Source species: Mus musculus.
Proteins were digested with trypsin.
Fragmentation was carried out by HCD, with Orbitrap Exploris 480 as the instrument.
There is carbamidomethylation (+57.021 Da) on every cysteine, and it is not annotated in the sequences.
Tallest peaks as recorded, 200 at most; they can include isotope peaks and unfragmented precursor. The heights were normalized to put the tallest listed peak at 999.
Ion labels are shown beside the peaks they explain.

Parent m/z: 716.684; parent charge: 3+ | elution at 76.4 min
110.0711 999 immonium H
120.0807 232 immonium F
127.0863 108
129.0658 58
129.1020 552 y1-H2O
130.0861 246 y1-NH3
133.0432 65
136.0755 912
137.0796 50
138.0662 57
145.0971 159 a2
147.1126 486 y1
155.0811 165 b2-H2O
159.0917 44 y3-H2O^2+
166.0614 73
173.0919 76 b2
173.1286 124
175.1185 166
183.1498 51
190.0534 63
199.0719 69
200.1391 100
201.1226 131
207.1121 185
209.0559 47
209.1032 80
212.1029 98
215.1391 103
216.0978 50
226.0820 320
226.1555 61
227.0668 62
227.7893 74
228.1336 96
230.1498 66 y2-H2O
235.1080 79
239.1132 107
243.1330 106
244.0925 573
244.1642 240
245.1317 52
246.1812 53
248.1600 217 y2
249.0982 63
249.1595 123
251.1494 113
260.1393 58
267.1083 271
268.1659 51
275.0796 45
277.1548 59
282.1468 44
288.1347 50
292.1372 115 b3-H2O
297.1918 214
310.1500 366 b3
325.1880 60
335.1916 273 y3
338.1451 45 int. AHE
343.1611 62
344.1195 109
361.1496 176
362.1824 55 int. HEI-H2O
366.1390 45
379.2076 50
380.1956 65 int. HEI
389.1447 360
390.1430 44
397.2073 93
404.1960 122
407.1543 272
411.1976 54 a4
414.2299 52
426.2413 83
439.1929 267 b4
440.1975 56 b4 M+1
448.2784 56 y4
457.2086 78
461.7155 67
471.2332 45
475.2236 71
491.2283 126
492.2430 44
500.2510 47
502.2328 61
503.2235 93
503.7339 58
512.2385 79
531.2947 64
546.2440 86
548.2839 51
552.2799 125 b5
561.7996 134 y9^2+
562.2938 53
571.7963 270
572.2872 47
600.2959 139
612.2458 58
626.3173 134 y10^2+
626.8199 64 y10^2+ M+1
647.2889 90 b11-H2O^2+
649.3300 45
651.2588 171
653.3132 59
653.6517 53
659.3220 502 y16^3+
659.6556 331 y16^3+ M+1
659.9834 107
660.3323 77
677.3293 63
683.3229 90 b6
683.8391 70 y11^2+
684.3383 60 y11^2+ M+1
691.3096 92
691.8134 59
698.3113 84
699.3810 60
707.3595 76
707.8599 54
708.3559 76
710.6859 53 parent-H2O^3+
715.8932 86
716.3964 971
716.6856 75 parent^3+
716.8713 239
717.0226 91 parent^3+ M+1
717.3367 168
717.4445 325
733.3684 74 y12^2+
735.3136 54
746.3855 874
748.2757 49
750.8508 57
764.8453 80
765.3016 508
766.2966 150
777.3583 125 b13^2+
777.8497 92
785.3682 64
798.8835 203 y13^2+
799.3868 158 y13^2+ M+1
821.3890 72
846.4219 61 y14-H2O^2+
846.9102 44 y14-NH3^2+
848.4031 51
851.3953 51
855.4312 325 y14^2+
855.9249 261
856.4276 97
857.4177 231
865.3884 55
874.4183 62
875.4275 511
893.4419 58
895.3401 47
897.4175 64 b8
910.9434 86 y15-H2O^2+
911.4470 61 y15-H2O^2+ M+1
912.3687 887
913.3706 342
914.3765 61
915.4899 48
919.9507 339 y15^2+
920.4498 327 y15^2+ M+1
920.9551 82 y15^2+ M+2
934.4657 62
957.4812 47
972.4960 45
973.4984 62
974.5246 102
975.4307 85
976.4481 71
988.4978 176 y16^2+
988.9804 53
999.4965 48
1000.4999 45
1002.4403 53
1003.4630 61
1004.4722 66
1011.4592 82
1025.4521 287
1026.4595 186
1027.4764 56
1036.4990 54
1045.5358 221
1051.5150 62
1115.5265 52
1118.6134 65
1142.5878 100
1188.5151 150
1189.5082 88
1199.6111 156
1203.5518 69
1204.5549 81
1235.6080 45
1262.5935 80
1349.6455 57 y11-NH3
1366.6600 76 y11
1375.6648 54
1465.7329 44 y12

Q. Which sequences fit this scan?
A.
1. TAHEIMVDEERQNFLSTK 99%
Probable second peptide in the scan: AYGPGIEPTGNMVK (2+), giving 235.1080 b2 | 246.1812 y2 | 548.2839 y5 | 649.3300 y6 | 746.3855 y7 | 875.4275 y8 | 1045.5358 y10 | 1142.5878 y11 | 1199.6111 y12